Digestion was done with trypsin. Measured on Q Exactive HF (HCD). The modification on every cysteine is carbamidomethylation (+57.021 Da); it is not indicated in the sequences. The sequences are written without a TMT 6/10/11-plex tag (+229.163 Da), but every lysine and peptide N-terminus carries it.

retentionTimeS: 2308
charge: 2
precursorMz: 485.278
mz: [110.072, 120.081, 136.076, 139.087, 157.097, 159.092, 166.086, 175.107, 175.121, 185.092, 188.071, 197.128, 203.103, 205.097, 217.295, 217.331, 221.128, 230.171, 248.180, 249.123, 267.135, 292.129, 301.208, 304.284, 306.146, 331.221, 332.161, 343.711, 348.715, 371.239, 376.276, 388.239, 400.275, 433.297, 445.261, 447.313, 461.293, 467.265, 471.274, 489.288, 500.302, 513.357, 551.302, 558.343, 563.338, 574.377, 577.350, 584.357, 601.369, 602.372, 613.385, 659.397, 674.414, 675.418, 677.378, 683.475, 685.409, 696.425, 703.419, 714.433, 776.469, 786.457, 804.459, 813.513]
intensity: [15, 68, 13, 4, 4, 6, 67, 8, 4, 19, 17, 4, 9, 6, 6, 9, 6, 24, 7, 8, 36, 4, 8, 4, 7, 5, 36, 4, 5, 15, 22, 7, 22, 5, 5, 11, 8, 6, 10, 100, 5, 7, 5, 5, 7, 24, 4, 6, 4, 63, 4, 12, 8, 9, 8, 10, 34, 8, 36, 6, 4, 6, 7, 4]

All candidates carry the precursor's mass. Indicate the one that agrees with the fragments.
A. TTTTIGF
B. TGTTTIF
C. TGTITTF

The answer is C. Counting the matched b and y ions gives 3 for A, 5 for B and 7 for C.

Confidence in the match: 0.99
What each peak is:
- 489.288: b3
- 120.081: imm(F)
- 166.086: y1
- 602.372: b4
- 267.135: y2
- 703.419: b5
- 685.409: b5-H2O
- 574.377: a4
- 230.171: intact tag
- 185.092: internal TT-H2O
- 471.274: b3-H2O
- 203.103: internal TT
- 249.123: y2-H2O
- 461.293: a3
- 175.107: internal TT-CO
- 388.239: b2
- 786.457: b6-H2O
- 584.357: b4-H2O
- 331.221: b1